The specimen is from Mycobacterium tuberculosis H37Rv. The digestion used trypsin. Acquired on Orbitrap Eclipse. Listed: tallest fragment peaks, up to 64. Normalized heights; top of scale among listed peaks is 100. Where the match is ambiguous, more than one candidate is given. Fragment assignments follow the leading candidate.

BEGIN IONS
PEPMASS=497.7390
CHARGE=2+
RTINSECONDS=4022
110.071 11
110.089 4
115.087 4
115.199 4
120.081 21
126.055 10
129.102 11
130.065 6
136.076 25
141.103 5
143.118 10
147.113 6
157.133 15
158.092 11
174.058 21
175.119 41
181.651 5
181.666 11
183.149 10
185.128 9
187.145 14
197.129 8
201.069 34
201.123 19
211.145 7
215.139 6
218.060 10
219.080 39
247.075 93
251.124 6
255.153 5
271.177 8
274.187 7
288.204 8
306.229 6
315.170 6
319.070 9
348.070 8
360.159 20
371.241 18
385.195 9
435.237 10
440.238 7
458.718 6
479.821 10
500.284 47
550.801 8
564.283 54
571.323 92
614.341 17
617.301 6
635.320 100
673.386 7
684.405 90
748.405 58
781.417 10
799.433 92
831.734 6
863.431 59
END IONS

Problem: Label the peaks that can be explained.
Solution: int(LA-28) (157.133), y1-17 (158.092), y1 (175.119), int(LA) (185.128), a2 (219.080), b2 (247.075), y2-17 (271.177), y2 (288.204), b3 (360.159), y3-64 (371.241), y3 (435.237), y4-64 (500.284), y4 (564.283), y5-64 (571.323), y5 (635.320), y6-64 (684.405), y6 (748.405), y7-64 (799.433), y7 (863.431)

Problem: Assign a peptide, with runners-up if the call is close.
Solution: MDLAEM[+15.9949]LR
Assignment confidence: high, 99%

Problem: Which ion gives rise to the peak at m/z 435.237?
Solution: You are looking at y3 at m/z 435.237, which corresponds to the last 3 residues (MLR), charge 1+.

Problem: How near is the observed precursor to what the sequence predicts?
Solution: Theoretical m/z 497.7384; mass error +1.1 ppm.

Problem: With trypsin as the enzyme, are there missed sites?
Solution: No missed cleavages.